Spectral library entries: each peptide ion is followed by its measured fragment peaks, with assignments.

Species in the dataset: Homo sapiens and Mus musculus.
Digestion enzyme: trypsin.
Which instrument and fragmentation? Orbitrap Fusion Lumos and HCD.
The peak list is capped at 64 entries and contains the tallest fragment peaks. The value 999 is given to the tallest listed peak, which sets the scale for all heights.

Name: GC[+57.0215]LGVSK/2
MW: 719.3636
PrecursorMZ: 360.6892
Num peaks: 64
147.113 418 y1
156.011 44
156.077 38
157.097 38 internal GV
171.113 41 internal LG
178.278 181
184.006 96
187.108 37 y4-17^2
190.064 185 a2
199.108 55
199.181 109
201.033 335
201.106 75
211.107 40
216.134 226 y2-18
218.059 505 b2
226.119 31 internal GVS-18
227.175 33
228.135 34
234.145 999 y2
240.134 111
244.129 73 internal GVS
246.127 140
247.108 45
258.145 117
261.156 52
270.181 59 internal LGV
275.125 35
276.155 46
289.132 36
307.144 69
308.147 73
312.167 59
331.144 35 b3
332.178 45 y6^2
333.214 109 y3
339.202 40
343.016 41
355.172 77
357.212 60 internal LGVS
372.224 48 y4-18
375.227 30
378.181 49
379.183 50
383.167 270
384.681 65
390.235 840 y4
468.257 70
471.731 128
485.308 53 y5-18
491.245 31
492.265 52
496.251 78
503.319 861 y5
513.278 77
515.312 37
550.251 44
567.309 29
582.043 62
602.310 44
603.301 80
620.324 34
624.309 53
638.354 38
Estimated confidence: 0.99

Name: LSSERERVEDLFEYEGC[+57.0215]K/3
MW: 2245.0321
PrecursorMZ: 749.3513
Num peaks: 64
147.113 240 y1
173.129 46 a2
178.283 36
187.418 40
201.123 54 b2
289.134 58 y2-18
290.117 40 y2-17
293.114 39 internal EY
307.144 258 y2
364.166 519 y3
429.726 99 b7^2
475.197 43 y4-18
493.209 107 y4
543.781 131 b9^2
552.789 72
565.302 54
592.783 85 b10-17^2
601.295 999 b10^2
610.622 73
610.956 90
656.272 214 y5
657.837 141 b11^2
702.342 60 b6
711.991 36
713.012 47
713.347 79
717.373 49
719.016 100
719.350 186
731.372 161 b12^2
737.676 39
738.010 61
743.350 280 precursor-18^3
743.684 527 precursor-17^3
773.360 42
781.895 110
785.315 125 y6
787.387 39 b13-17^2
795.893 670 b13^2
863.426 110
877.424 351 b14^2
927.948 211
932.382 128 y7
932.941 40 b15-18^2
941.945 741 b15^2
942.447 956 b15^2+i
956.456 85
961.450 49 b16-18^2
970.456 643 b16^2
979.468 52
1004.967 148
1014.954 73 y16-17^2
1015.454 107 y16-17^2+i
1036.474 224
1036.975 325
1045.466 325 y8
1050.471 330 b17^2
1050.973 464 b17^2+i
1058.468 103 y17-17^2
1058.973 173 y17-17^2+i
1160.492 64 y9
1184.554 101 b10-17
1201.580 37 b10
1297.638 50 b11-17
Estimated confidence: 0.99

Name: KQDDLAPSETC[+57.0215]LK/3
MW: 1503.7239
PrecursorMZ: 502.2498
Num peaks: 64
147.113 157 y1
157.097 40
166.061 61
185.092 38
186.124 64
204.080 189
204.134 190
223.155 55
232.075 109
234.124 58
251.150 199
266.125 54
294.156 162
347.102 146
351.203 94
379.209 37
406.191 55
417.705 527 y7^2
420.227 41 y3
422.215 48
423.709 999
431.273 52
441.209 43
452.250 92
469.204 39 b4-18
471.740 42
472.240 44
480.251 608
487.215 187 b4
493.241 141
493.270 51
493.753 191
494.967 57
521.275 85 y4
538.647 38
544.357 116
551.257 46
560.304 50
562.282 42
570.797 71
581.293 150
583.784 325
600.298 375 b5
634.294 38
638.817 37
650.318 108 y5
652.304 60
653.318 49
657.440 136
671.335 246 b6
691.340 95
692.328 174
709.351 444
719.336 37 y6-18
737.349 349 y6
747.333 97
772.466 407
800.381 41
816.391 87 y7-18
834.401 495 y7
843.503 103
846.409 167
856.393 38
857.425 99
Estimated confidence: 0.99

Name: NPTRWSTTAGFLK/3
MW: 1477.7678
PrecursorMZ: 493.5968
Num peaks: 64
147.113 368 y1
159.092 120 immonium W
184.108 78 a2
195.077 130 b2-17
212.103 62 b2
260.197 265 y2
268.166 62 y5^2
276.137 101 internal AGF
290.138 62 internal STT
318.690 113 y6^2
319.657 135 b5-17^2
361.175 60 internal STTA
375.173 109
388.256 72
402.694 72
407.266 90 y3
416.691 100
425.697 164
443.576 176
446.702 64
447.564 95
450.233 79
455.583 667 y12^3
456.236 573
461.910 76
462.243 79
464.287 760 y4
470.240 182
475.915 65
476.245 106
481.919 84
482.247 588
519.737 69
535.325 999 y5
579.266 135
583.820 162 y10^2
588.372 225
596.284 68
625.339 144 y11-18^2
629.337 311
634.344 702 y11^2
636.372 858 y6
639.335 76
648.289 78
650.329 110
655.350 74
665.013 71
666.300 153
670.354 238
670.688 385
673.865 60 y12-18^2
682.870 719 y12^2
717.414 141
725.339 63 b6-17
737.420 338 y7
749.337 90
760.377 83
767.348 129
824.451 111 y8
868.395 70
958.473 117
1008.489 78
1038.464 109
1105.541 115
Estimated confidence: 0.99

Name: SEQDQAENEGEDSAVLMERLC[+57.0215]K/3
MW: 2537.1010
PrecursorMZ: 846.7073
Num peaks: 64
147.113 96 y1
147.992 83
148.002 103
171.076 106
178.281 119
189.087 589 a2
199.071 82 b2-18
217.082 579 b2
226.082 140
227.066 146
240.098 81
244.093 616 internal QD
261.120 81
307.144 198 y2
315.130 134 internal DQA
327.130 105 b3-18
345.141 253 b3
355.125 460
372.152 197 internal QDQ
420.228 80 y3
426.162 148
442.157 123 b4-18
460.168 263 b4
475.251 113 y7^2
477.194 123
553.189 83
555.206 85
570.215 96 b5-18
575.317 190
576.329 234 y4
588.227 110 b5
603.820 96 y10^2
641.252 84 b6-18
659.263 181 b6
661.334 84 y11^2
705.371 274 y5
754.366 379 y13^2
768.678 180
818.886 238 y14^2
836.411 643 y6
867.396 132 y15-17^2
875.908 600 y15^2
931.423 174 y16-18^2
931.921 327 y16-17^2
940.429 680 y16^2
949.494 999 y7
957.936 83
967.439 118 y17-17^2
975.947 958 y17^2
1022.960 83
1030.971 117 y18-18^2
1031.466 279 y18-17^2
1039.976 330 y18^2
1048.563 496 y8
1080.469 86
1097.490 539 y19^2
1119.598 232 y9
1153.007 233 y20-17^2
1161.518 100 y20^2
1206.631 392 y10
1321.657 295 y11
1450.697 88 y12
1507.720 314 y13
1636.763 78 y14
Estimated confidence: 0.99